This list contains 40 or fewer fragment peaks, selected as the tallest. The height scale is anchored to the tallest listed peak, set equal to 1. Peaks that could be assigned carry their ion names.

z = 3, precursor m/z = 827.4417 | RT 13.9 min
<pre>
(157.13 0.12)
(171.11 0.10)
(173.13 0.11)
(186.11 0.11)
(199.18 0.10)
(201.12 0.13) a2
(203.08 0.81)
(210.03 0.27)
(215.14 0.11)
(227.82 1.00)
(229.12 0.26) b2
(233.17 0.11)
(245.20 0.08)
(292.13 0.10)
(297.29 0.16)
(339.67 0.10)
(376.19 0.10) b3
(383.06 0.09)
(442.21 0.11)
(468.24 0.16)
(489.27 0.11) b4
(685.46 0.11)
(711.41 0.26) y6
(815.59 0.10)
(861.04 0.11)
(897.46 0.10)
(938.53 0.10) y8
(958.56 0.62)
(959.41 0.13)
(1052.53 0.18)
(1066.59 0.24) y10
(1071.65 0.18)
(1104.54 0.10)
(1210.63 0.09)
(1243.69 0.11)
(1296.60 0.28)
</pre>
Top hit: EVFLIEEPMAAAIGANLPIQEPK
Certainty: 0.90
PTMs: none
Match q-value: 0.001
Order taken from the database: E1-V2, I5-I13, G14-A15, N16-L17, P18-K23

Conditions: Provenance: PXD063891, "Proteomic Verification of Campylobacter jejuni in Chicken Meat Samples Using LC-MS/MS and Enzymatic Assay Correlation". Taxon: Campylobacter jejuni. The protease used was trypsin. What were the spectra measured on? Orbitrap Exploris 240.